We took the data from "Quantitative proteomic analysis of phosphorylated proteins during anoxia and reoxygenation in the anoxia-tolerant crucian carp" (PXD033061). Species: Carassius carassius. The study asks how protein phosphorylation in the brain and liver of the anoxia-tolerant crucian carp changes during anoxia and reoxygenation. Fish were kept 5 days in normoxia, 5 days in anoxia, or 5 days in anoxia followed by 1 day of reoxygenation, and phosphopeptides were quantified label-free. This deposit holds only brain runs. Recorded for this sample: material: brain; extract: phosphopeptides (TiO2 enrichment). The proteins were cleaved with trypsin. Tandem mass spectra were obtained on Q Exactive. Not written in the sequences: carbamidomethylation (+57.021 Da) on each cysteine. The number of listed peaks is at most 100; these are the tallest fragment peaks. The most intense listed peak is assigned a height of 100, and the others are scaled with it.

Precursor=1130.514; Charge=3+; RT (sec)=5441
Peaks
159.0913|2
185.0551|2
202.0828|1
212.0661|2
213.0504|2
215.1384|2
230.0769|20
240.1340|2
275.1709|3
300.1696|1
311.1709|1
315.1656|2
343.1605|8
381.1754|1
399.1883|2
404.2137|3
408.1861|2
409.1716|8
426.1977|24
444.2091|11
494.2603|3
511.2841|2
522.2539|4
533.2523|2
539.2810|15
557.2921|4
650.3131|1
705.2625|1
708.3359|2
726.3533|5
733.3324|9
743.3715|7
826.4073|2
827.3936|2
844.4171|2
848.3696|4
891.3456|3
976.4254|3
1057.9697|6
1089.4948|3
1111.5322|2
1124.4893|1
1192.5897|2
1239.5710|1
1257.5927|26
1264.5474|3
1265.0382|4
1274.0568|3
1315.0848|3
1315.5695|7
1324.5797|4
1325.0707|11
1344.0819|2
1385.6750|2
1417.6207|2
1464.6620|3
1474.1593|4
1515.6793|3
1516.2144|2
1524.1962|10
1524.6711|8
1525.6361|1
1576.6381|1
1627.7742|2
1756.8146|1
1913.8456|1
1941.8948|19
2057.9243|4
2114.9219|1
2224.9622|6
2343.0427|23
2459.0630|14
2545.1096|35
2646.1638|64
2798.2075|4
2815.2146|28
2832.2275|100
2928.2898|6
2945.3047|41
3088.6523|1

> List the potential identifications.
DNLTLWTSDTQGDGEEQNKPALQDAEEEKQ
Confidence: 99%

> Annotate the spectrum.
y25-H2O = 2815.2146; y11 = 1257.5927; b4-H2O = 426.1977; b2 = 230.0769; b5-H2O = 539.2810; y22 = 2459.0630; b4 = 444.2091; y27 2+ = 1524.1962; y6 = 733.3324; b3 = 343.1605; b12-NH3 = 1315.5695; b6 = 743.3715; y20-H2O = 2224.9622; y19 2+ = 1057.9697; y26-H2O = 2928.2898; b6-NH3 = 726.3533; y23-NH3 2+ = 1265.0382; y18 = 2057.9243; b5 = 557.2921; y7 = 848.3696; y2 = 275.1709; y26-H2O 2+ = 1464.6620; y8 = 976.4254; y9 = 1089.4948; y27-NH3 2+ = 1515.6793; y24-H2O 2+ = 1315.0848; y3 = 404.2137; y23-H2O 2+ = 1264.5474; y4 = 533.2523; b2-H2O = 212.0661; y12 = 1385.6750; b7-NH3 = 827.3936; b7 = 844.4171; b7-H2O = 826.4073; immonium W = 159.0913; a3 = 315.1656; y14 = 1627.7742; b2-NH3 = 213.0504; internal LT = 215.1384; internal LW = 300.1696; y19 = 2114.9219; y11-H2O = 1239.5710; a2 = 202.0828; y15 = 1756.8146; p-H2O 3+ = 1124.4893

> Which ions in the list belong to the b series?
b2, b3, b4, b5, b6 and b7.

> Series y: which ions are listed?
y2, y3, y4, y6, y7, y8, y9, y11, y12, y14, y15, y18, y19, y22 and y27.

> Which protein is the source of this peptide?
14-3-3 protein epsilon (ywhae2, A0A6P6PT57, Carassius auratus), residues 236 to 265.